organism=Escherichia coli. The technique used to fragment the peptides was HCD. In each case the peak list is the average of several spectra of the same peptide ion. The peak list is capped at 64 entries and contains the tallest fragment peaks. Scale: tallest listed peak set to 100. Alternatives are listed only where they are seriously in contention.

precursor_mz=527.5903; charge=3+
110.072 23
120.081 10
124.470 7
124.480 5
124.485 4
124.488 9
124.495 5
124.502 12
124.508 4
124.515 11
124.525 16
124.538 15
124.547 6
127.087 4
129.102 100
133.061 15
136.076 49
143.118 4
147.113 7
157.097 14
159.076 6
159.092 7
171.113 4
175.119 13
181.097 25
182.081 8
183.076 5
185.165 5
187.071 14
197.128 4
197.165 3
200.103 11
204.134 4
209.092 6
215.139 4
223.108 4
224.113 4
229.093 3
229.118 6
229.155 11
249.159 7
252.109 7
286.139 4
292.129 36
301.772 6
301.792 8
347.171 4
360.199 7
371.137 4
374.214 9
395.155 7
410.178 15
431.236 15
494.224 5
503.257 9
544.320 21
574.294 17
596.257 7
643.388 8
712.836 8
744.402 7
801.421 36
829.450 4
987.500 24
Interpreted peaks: y_1 +R 175.119, y_3 +QA 374.214, y_4 +E 503.257, y_5 +A 574.294, y_7 +GL 744.402, y_8 +G 801.421, y_9 +W 987.500, y_13 2+ 712.836, b_2 +GV 157.097, b_8-H2O 2+ 410.178, a_2 129.102, VGE internal 286.139, imm. H 110.072, imm. W 159.092
Peptide: GVGENHWGGLAEQAR
Probability correct: 99%
Competing matches: nothing close
Mods: none; Chemical formula: C67H101N23O22; From protein: Probable acrylyl-CoA reductase AcuI (acuI, P26646); Location: 89-103; Organism: Escherichia coli; Order not fixed by the main ion series: G1-V2, G3-H6, G9-L10, Q13-A14